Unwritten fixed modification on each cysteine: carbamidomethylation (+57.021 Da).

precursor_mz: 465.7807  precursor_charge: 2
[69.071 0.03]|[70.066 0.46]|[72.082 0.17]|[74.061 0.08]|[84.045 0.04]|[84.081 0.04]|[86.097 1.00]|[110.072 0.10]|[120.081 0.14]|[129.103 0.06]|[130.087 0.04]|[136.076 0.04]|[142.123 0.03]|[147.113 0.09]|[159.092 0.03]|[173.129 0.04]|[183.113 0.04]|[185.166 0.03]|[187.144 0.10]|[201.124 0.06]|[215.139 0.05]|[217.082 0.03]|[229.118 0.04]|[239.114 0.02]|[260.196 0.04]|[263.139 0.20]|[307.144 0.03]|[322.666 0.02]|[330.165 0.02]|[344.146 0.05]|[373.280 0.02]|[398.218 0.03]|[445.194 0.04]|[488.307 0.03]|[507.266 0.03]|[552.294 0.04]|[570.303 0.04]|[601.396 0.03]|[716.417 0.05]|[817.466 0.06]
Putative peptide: ITDLDILK (very strong)
Modified residues: none
Explained intensity: 55%
Bond coverage: 7 of 7
Residues the ladder does not order: none
Fragment annotation: immonium T = 74.061 | immonium K-NH3 = 84.081 | immonium L/I = 86.097 | y1-H2O+ = 129.103 | y1-NH3+ = 130.087 | y1+ = 147.113 | a2+ = 187.144 | internal-DL-CO = 201.124 | b2+ = 215.139 | internal-TD = 217.082 | internal-DL = 229.118 | y2+ = 260.196 | b3+ = 330.165 | internal-DLD = 344.146 | y3+ = 373.280 | internal-TDLD = 445.194 | y4+ = 488.307 | y5+ = 601.396 | y6+ = 716.417 | y7+ = 817.466

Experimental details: Protein cleavage by trypsin. Spectra were acquired by HCD fragmentation.